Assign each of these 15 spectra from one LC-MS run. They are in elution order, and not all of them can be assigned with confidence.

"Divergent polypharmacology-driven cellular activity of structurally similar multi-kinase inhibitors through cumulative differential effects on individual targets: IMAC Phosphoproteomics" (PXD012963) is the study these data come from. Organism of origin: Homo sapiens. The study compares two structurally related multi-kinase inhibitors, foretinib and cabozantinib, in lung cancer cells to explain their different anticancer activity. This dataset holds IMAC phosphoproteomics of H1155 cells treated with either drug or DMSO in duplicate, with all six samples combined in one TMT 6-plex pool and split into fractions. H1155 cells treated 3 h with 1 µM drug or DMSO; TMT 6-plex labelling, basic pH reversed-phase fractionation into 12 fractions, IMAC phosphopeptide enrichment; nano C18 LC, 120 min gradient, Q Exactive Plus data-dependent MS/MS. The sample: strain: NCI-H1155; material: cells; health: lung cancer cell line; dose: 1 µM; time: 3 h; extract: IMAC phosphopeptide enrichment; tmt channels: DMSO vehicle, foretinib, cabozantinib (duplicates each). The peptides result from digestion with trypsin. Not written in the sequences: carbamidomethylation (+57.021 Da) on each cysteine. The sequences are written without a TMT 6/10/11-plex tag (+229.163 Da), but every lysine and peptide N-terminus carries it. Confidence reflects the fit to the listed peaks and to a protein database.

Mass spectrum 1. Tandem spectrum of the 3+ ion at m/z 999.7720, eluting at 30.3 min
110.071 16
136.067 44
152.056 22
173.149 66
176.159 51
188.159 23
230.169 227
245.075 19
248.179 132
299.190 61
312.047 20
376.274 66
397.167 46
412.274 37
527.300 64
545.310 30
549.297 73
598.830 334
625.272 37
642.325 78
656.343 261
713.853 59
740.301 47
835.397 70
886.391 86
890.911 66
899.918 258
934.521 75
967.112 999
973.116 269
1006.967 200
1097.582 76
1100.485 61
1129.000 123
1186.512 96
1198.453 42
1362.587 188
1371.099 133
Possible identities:
1) S(ph)IDDEDVDENEDDVYGNSSGRK with an M+1 precursor [99%]
Mods: phosphorylation on S1 | Calculated mass: 2995.2974 Da | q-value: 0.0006
Annotated peaks:
  376.274 y1
  934.521 y7
  1097.582 y8
  549.297 y8(2+)
  598.830 y9(2+)
  656.343 y10(2+)
  713.853 y11(2+)
  835.397 y13(2+)
  899.918 y14(2+)
  1006.967 y16(2+)
  1129.000 y18(2+)
  1186.512 y19(2+)
  397.167 b1
  625.272 b3
  740.301 b4
  1198.453 b8
  890.911 y14-H2O(2+)
  412.274 b2-H3PO4
  527.300 b3-H3PO4
  642.325 b4-H3PO4
  886.391 b6-H3PO4
  1100.485 b8-H3PO4
  245.075 DE internal
  230.169 intact tag

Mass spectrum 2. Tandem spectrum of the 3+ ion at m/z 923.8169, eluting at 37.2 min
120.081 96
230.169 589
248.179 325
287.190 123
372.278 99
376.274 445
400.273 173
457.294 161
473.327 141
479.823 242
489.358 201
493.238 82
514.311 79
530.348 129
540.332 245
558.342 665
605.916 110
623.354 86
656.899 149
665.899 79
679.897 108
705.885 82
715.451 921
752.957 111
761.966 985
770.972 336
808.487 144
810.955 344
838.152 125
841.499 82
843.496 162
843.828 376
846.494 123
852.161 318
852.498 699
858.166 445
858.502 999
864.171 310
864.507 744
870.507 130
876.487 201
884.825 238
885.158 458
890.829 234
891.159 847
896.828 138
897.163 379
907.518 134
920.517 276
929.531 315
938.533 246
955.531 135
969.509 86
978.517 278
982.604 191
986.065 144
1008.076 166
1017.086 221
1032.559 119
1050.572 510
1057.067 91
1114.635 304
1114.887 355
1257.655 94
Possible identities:
1) GIGTPPNTT(ph)PIKNGS(ph)PEIK with an M+1 precursor [70%]
2) GIGTPPNT(ph)TPIKNGS(ph)PEIK with an M+1 precursor [30%]
Annotated peaks for the leading candidate:
  376.274 y1
  489.358 y2
  715.451 y4
  705.885 y8(2+)
  810.955 y10(2+)
  287.190 b1
  400.273 b2
  457.294 b3
  558.342 b4
  841.499 y6-H3PO4
  955.531 y7-H3PO4
  656.899 y8-H3PO4(2+)
  761.966 y10-H3PO4(2+)
  1057.067 y15-H3PO4(2+)
  540.332 b4-H2O
  1050.572 b9-H3PO4
  978.517 b15-H3PO4(2+)
  372.278 a2
  530.348 a4
  890.829 precursor-H3PO4(3+)
  230.169 intact tag
  891.159 precursor-H3PO4(3+)+i

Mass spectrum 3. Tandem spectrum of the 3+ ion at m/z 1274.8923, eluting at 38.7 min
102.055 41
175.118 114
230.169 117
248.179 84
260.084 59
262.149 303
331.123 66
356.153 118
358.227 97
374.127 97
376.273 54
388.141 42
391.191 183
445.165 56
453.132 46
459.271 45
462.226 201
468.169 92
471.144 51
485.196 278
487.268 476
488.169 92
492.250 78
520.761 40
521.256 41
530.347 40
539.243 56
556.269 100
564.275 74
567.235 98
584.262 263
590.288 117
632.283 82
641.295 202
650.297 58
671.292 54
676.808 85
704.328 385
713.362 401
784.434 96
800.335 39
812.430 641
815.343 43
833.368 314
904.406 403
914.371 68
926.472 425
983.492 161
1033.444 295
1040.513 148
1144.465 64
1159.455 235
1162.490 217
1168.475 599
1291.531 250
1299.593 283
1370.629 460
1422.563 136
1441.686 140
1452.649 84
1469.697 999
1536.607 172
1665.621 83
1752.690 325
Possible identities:
1) QEPEVNGGSGDAVP(ox)SGNEVSENMEEEAENQAESR with an M+2 precursor [80%]
2) QEPEVNGGSGDAVPSGNEVSENM(ox)EEEAENQAESR with an M+2 precursor [15%]
Annotated peaks for the leading candidate:
  175.118 y1
  262.149 y2
  391.191 y3
  462.226 y4
  590.288 y5
  704.328 y6
  833.368 y7
  904.406 y8
  1033.444 y9
  1162.490 y10
  1291.531 y11
  1422.563 y12
  1536.607 y13
  1752.690 y15
  358.227 b1
  487.268 b2
  713.362 b4
  812.430 b5
  926.472 b6
  983.492 b7
  1040.513 b8
  1299.593 b11
  1370.629 b12
  1469.697 b13
  459.271 a2
  784.434 a5
  260.084 SGD internal
  331.123 SEN internal
  388.141 SGNE internal
  102.055 imm(E)
  230.169 intact tag

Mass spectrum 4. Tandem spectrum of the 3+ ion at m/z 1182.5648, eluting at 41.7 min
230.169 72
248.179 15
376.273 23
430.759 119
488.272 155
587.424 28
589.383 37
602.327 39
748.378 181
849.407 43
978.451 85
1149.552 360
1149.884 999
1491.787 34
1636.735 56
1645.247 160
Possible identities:
1) KNTFTAWS(ph)DEESDYEIDDRDVNK with an M+1 precursor [30%]
2) KNT(ph)FTAWSDEESDYEIDDRDVNK with an M+1 precursor [30%]
3) KNTFT(ph)AWSDEESDYEIDDRDVNK with an M+1 precursor [25%]
Annotated peaks for the leading candidate:
  376.273 y1
  589.383 y3
  430.759 y5(2+)
  488.272 y6(2+)
  602.327 y8(2+)
  748.378 y10(2+)
  849.407 y12(2+)
  978.451 y14(2+)
  587.424 b1
  1491.787 b9-H3PO4
  230.169 intact tag

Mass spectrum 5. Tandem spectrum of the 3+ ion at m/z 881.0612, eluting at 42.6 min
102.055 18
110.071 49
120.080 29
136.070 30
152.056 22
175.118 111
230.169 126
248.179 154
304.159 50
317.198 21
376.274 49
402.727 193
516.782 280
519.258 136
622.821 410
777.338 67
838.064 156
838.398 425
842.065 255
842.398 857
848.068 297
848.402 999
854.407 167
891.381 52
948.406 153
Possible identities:
1) SSDEENGPPSS(ph)PDLDRIAASMR with an M+1 precursor [80%]
2) SSDEENGPPS(ph)SPDLDRIAASMR with an M+1 precursor [10%]
Annotated peaks for the leading candidate:
  175.118 y1
  402.727 y7(2+)
  516.782 y9(2+)
  622.821 y11(2+)
  317.198 b1
  519.258 b3
  777.338 b5
  891.381 b6
  948.406 b7
  848.068 precursor-H3PO4(3+)
  102.055 imm(E)
  230.169 intact tag
  848.402 precursor-H3PO4(3+)+i

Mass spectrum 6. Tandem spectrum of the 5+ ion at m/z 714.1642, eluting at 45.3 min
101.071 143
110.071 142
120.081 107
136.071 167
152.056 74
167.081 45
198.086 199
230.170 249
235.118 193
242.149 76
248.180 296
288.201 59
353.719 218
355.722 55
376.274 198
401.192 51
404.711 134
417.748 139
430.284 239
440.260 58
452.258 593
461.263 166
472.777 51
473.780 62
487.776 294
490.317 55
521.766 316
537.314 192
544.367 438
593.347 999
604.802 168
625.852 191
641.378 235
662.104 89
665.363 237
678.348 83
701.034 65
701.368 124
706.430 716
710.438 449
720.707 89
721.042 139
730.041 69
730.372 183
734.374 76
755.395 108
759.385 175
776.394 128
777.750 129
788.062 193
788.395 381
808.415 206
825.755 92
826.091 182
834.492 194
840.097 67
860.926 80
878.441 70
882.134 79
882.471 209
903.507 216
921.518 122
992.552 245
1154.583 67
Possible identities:
1) TVYLQSALSSSTSAEKFPS(ph)PHPS(ph)PAK with an M+2 precursor [85%]
2) another sequence or form [15%]
Mods: phosphorylation on S19 and phosphorylation on S23 | Calculated mass: 3563.7923 Da
Annotated peaks:
  376.274 y1
  544.367 y3
  808.415 y5
  404.711 y5(2+)
  521.766 y7(2+)
  430.284 b2
  593.347 b3
  706.430 b4
  834.492 b5
  921.518 b6
  992.552 b7
  710.438 y5-H3PO4
  355.722 y5-H3PO4(2+)
  472.777 y7-H3PO4(2+)
  604.802 y9-H3PO4(2+)
  903.507 b6-H2O
  235.118 PH internal
  242.149 LQ internal
  101.071 imm(Q)
  110.071 imm(H)
  120.081 imm(F)
  230.170 intact tag

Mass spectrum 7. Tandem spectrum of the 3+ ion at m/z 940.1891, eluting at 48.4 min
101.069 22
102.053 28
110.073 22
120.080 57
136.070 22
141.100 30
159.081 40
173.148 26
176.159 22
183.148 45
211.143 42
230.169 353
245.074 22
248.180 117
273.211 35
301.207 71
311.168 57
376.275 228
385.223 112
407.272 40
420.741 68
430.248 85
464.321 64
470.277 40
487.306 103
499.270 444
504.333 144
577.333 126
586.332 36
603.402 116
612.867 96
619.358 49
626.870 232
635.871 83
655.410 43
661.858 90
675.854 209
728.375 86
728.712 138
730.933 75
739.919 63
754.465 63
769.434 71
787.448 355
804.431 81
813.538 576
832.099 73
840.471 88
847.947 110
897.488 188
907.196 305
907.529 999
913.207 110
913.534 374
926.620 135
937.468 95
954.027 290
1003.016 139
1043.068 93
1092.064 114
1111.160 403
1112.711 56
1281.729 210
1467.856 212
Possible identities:
1) AES(ph)PAEKVPEESVLPLVQK with an M+1 precursor [99%]
Mods: phosphorylation on S3 | Calculated mass: 2816.5545 Da | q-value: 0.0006
Annotated peaks:
  376.275 y1
  504.333 y2
  603.402 y3
  813.538 y5
  407.272 y5(2+)
  926.620 y6
  1112.711 y8
  1467.856 y11
  1111.160 y16(2+)
  301.207 b1
  430.248 b2
  675.854 b8(2+)
  1003.016 b14(2+)
  487.306 y2-NH3
  612.867 y9-NH3(2+)
  499.270 b3-H3PO4
  577.333 b7-H3PO4(2+)
  626.870 b8-H3PO4(2+)
  739.919 b10-H3PO4(2+)
  804.431 b11-H3PO4(2+)
  847.947 b12-H3PO4(2+)
  897.488 b13-H3PO4(2+)
  937.468 b13-H2O(2+)
  954.027 b14-H3PO4(2+)
  273.211 a1
  907.196 precursor-H3PO4(3+)
  183.148 LP-CO internal
  211.143 LP internal
  754.465 PAEKV internal
  101.069 imm(Q)
  102.053 imm(E)
  230.169 intact tag
  907.529 precursor-H3PO4(3+)+i

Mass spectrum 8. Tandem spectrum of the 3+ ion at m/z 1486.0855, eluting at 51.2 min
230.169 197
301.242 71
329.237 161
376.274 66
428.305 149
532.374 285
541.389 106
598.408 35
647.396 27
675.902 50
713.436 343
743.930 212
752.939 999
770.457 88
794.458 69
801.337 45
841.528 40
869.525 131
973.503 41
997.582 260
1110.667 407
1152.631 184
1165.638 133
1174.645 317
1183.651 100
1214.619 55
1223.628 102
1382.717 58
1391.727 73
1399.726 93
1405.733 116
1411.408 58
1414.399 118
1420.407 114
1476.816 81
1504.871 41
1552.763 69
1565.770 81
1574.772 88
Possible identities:
1) VVLGDGVQLPPGDYSTT(ph)PGGTLFSTT(ph)PGGTRIIYDRK with an M+2 precursor [60%]
2) VVLGDGVQLPPGDYS(ph)TTPGGTLFSTT(ph)PGGTRIIYDRK with an M+2 precursor [15%]
3) VVLGDGVQLPPGDY(ph)STTPGGTLFSTT(ph)PGGTRIIYDRK with an M+2 precursor [5%]
4) another sequence or form [20%]
Annotated peaks for the leading candidate:
  376.274 y1
  532.374 y2
  647.396 y3
  675.902 y9(2+)
  1504.871 y11
  752.939 y11(2+)
  1223.628 y20(2+)
  329.237 b1
  428.305 b2
  541.389 b3
  598.408 b4
  713.436 b5
  770.457 b6
  869.525 b7
  997.582 b8
  1110.667 b9
  1476.816 b13
  743.930 y11-H2O(2+)
  794.458 y12-H3PO4(2+)
  1174.645 y20-H3PO4(2+)
  1214.619 y20-H2O(2+)
  301.242 a1
  841.528 a7
  230.169 intact tag

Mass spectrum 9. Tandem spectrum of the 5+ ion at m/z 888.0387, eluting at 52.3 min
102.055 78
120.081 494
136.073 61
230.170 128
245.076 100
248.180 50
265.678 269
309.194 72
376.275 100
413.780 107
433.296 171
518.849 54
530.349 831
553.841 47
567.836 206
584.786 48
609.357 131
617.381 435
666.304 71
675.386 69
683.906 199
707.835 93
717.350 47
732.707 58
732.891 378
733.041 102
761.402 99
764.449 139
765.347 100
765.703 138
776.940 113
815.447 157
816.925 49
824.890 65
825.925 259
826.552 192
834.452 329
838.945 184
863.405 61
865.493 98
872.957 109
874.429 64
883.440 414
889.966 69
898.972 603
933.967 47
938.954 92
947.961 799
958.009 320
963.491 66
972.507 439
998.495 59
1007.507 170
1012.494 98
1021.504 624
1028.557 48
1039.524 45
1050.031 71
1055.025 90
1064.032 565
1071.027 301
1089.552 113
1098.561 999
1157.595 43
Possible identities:
1) VKAS(ph)PITNDGEDEFVPS(ph)DGLDKDEYTFSPGK with an M+2 precursor [99%]
Mods: phosphorylation on S4 and phosphorylation on S17 | Calculated mass: 4433.1416 Da | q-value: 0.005
Annotated peaks:
  376.275 y1
  433.296 y2
  530.349 y3
  265.678 y3(2+)
  617.381 y4
  309.194 y4(2+)
  764.449 y5
  865.493 y6
  1028.557 y7
  1157.595 y8
  815.447 y10(2+)
  872.957 y11(2+)
  958.009 y13(2+)
  567.836 b6(2+)
  675.386 b8(2+)
  732.891 b9(2+)
  761.402 b10(2+)
  825.925 b11(2+)
  883.440 b12(2+)
  947.961 b13(2+)
  1071.027 b15(2+)
  1050.031 y15-H3PO4(2+)
  1098.561 y16-H3PO4(2+)
  826.552 b4-H3PO4
  413.780 b4-H3PO4(2+)
  518.849 b6-H3PO4(2+)
  609.357 b7-H2O(2+)
  683.906 b9-H3PO4(2+)
  776.940 b11-H3PO4(2+)
  816.925 b11-H2O(2+)
  834.452 b12-H3PO4(2+)
  874.429 b12-H2O(2+)
  898.972 b13-H3PO4(2+)
  938.954 b13-H2O(2+)
  972.507 b14-H3PO4(2+)
  1012.494 b14-H2O(2+)
  245.076 ED internal
  102.055 imm(E)
  120.081 imm(F)
  136.073 imm(Y)
  230.170 intact tag

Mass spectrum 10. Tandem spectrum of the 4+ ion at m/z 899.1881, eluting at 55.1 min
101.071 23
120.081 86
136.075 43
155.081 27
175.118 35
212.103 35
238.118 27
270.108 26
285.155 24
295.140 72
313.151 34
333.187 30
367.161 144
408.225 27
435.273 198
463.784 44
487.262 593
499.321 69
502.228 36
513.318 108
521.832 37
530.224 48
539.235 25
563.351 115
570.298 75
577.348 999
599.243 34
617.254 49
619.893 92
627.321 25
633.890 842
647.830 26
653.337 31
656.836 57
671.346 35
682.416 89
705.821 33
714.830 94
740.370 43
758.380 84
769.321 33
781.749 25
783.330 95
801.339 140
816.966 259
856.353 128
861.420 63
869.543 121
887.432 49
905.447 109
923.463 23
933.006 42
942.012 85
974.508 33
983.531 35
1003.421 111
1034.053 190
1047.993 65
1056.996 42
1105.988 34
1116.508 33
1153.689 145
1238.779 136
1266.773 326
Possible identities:
1) RVVLGDGVQLPPGDYS(ph)TTPGGTLFSTT(ph)PGGTR with an M+1 precursor [35%]
2) RVVLGDGVQLPPGDYSTT(ph)PGGTLFSTT(ph)PGGTR with an M+1 precursor [35%]
3) RVVLGDGVQLPPGDYST(ph)TPGGTLFSTT(ph)PGGTR with an M+1 precursor [20%]
Annotated peaks for the leading candidate:
  175.118 y1
  333.187 y3
  487.262 y5
  769.321 y7
  856.353 y8
  1003.421 y9
  1116.508 y10
  714.830 y14(2+)
  869.543 b6
  435.273 b6(2+)
  463.784 b7(2+)
  513.318 b8(2+)
  1153.689 b9
  577.348 b9(2+)
  1266.773 b10
  633.890 b10(2+)
  682.416 b11(2+)
  816.966 b14(2+)
  570.298 y6-H3PO4
  671.346 y7-H3PO4
  758.380 y8-H3PO4
  905.447 y9-H3PO4
  705.821 y14-H2O(2+)
  933.006 b16-H3PO4(2+)
  983.531 b17-H3PO4(2+)
  1034.053 b18-H3PO4(2+)
  1238.779 a10
  155.081 PG internal
  212.103 PGG internal
  270.108 PGD internal
  285.155 GVQ internal
  313.151 TPGG internal
  367.161 PPGD internal
  530.224 PPGDY internal
  101.071 imm(Q)
  120.081 imm(F)
  136.075 imm(Y)

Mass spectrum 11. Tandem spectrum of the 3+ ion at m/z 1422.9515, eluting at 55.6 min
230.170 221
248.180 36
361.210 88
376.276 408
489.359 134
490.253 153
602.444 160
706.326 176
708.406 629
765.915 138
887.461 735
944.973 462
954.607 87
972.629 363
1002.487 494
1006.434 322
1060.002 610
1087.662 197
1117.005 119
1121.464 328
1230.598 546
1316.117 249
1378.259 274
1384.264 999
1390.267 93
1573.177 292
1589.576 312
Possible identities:
1) M(ox)ES(ph)EGGADDSAEEGDLLDDDDNEDRGDDQLELIK with an M+2 precursor [75%]
2) M(ox)ESEGGADDS(ph)AEEGDLLDDDDNEDRGDDQLELIK with an M+2 precursor [15%]
Annotated peaks for the leading candidate:
  376.276 y1
  489.359 y2
  602.444 y3
  972.629 y6
  1087.662 y7
  708.406 y10(2+)
  765.915 y11(2+)
  887.461 y13(2+)
  944.973 y14(2+)
  1002.487 y15(2+)
  1060.002 y16(2+)
  1230.598 y19(2+)
  1589.576 b27(2+)
  230.170 intact tag

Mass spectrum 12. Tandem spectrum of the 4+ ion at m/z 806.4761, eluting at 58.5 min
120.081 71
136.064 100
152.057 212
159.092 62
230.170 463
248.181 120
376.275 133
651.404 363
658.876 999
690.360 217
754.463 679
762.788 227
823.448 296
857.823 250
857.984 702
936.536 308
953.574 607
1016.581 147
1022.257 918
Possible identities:
1) SVEEGKIDGIIDKTIIGDFQK with an M+1 precursor [90%]
Mods: only the fixed ones | Calculated mass: 3220.8730 Da | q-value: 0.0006
Annotated peaks:
  376.275 y1
  651.404 y3
  823.448 y5
  936.536 y6
  754.463 y9(2+)
  953.574 y13(2+)
  658.876 b8(2+)
  857.984 b12(2+)
  762.788 b15(3+)
  857.823 b18(3+)
  120.081 imm(F)
  230.170 intact tag

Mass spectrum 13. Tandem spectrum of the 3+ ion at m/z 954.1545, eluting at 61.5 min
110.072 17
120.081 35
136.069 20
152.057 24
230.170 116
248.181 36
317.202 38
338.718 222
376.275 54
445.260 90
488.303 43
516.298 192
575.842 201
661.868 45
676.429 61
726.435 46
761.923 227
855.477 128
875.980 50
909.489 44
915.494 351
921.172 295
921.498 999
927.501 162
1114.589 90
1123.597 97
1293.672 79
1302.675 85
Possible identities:
1) SQAPLESS(ph)LDSLGDVFLDSGRK with an M+1 precursor [65%]
2) SQAPLES(ph)SLDSLGDVFLDSGRK with an M+1 precursor [35%]
Annotated peaks for the leading candidate:
  376.275 y1
  676.429 y4
  338.718 y4(2+)
  575.842 y8(2+)
  661.868 y10(2+)
  761.923 y12(2+)
  875.980 y14(2+)
  317.202 b1
  445.260 b2
  516.298 b3
  726.435 b5
  855.477 b6
  1123.597 y19-H3PO4(2+)
  488.303 a3
  120.081 imm(F)
  230.170 intact tag

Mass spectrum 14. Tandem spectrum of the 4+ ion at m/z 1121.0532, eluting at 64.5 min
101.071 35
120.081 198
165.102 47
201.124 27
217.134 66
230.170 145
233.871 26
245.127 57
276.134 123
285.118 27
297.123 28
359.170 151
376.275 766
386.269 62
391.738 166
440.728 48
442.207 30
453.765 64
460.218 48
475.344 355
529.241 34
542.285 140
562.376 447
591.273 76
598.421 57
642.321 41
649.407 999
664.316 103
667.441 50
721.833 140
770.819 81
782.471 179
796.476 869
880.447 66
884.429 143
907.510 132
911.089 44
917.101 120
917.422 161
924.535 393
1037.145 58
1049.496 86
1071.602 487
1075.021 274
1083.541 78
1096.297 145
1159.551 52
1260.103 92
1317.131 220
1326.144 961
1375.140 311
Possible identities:
1) RIVS(ph)DGEDEDDSFKDTSSINPFNTSLFQFSSVK with an M+2 precursor [85%]
2) RIVS(ph)DGEDEDDSFKDTSSINPFN(deam)TSLFQFSSVK with an M+1 precursor [10%]
Mods: phosphorylation on S4 | Calculated mass: 4478.1775 Da | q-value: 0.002
Annotated peaks for the leading candidate:
  376.275 y1
  475.344 y2
  562.376 y3
  649.407 y4
  796.476 y5
  924.535 y6
  1071.602 y7
  386.269 b1
  598.421 b3
  880.447 b5
  440.728 b5(2+)
  591.273 b8(2+)
  770.819 b11(2+)
  1375.140 b20(2+)
  907.510 y6-NH3
  453.765 y6-H2O(2+)
  667.441 b4-H3PO4
  782.471 b5-H3PO4
  391.738 b5-H3PO4(2+)
  542.285 b8-H3PO4(2+)
  664.316 b10-H3PO4(2+)
  721.833 b11-H3PO4(2+)
  1075.021 b15-H3PO4(2+)
  1326.144 b20-H3PO4(2+)
  201.124 SI internal
  217.134 PF-CO internal
  245.127 PF internal
  276.134 FQ internal
  359.170 NPF internal
  460.218 PFNT internal
  101.071 imm(Q)
  120.081 imm(F)
  230.170 intact tag

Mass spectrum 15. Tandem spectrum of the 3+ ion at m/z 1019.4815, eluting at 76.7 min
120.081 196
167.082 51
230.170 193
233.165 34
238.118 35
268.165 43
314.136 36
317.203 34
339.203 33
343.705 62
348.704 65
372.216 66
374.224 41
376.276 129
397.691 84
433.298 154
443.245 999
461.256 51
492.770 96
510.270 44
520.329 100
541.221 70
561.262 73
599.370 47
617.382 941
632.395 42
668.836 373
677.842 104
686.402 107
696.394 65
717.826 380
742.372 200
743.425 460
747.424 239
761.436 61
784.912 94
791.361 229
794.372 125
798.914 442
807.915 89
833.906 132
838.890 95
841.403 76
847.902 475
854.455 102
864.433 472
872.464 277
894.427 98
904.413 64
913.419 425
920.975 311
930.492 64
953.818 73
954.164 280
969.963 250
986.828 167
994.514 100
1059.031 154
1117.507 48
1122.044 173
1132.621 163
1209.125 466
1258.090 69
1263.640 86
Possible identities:
1) SGS(ph)PRPTEPTDFLMLFEGS(ph)PSGK with an M+1 precursor [99%]
Mods: phosphorylation on S3 and phosphorylation on S19 | Calculated mass: 3054.4217 Da | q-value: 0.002
Annotated peaks:
  376.276 y1
  433.298 y2
  520.329 y3
  617.382 y4
  841.403 y6
  1117.507 y8
  317.203 b1
  374.224 b2
  541.221 b3
  794.372 b5
  397.691 b5(2+)
  561.262 b8(2+)
  717.826 b11(2+)
  791.361 b12(2+)
  847.902 b13(2+)
  913.419 b14(2+)
  969.963 b15(2+)
  599.370 y4-H2O
  686.402 y5-H3PO4
  343.705 y5-H3PO4(2+)
  743.425 y6-H3PO4
  372.216 y6-H3PO4(2+)
  872.464 y7-H3PO4
  510.270 y8-H3PO4(2+)
  1132.621 y9-H3PO4
  1209.125 y20-H3PO4(2+)
  443.245 b3-H3PO4
  696.394 b5-H3PO4
  348.704 b5-H3PO4(2+)
  668.836 b11-H3PO4(2+)
  742.372 b12-H3PO4(2+)
  798.914 b13-H3PO4(2+)
  838.890 b13-H2O(2+)
  864.433 b14-H3PO4(2+)
  904.413 b14-H2O(2+)
  920.975 b15-H3PO4(2+)
  994.514 b16-H3PO4(2+)
  1059.031 b17-H3PO4(2+)
  314.136 PTD internal
  120.081 imm(F)
  230.170 intact tag